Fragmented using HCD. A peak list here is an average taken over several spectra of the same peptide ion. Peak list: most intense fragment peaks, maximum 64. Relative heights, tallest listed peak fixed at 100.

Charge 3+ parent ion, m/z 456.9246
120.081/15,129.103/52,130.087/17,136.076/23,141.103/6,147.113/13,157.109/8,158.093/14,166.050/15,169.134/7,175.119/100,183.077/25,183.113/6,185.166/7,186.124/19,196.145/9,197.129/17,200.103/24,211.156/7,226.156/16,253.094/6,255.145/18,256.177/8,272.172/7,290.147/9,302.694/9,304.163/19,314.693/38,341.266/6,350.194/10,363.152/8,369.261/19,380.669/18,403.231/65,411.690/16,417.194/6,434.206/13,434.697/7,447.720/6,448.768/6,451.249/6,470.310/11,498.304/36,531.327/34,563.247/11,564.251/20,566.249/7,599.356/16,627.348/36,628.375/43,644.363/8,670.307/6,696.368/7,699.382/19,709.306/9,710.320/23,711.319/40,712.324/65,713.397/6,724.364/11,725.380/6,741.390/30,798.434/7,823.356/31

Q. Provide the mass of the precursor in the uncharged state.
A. That works out to 1367.752 Da: (m/z − 1.00728) × 3.

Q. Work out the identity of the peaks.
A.
- 175.119: y1
- 290.147: y2
- 403.231: y3
- 531.327: y4
- 628.375: y5
- 314.693: y5^2
- 256.177: b2
- 369.261: b3
- 498.304: b4
- 627.348: b5
- 741.390: b6
- 157.109: y1-18
- 158.093: y1-17
- 120.081: b2-17^2
- 724.364: b6-17
- 341.266: a3
- 470.310: a4
- 599.356: a5
- 713.397: a6
- 451.249: prec-17^3
- 226.156: int PK

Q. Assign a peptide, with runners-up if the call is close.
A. RVIEENPKLDR (high, 99%)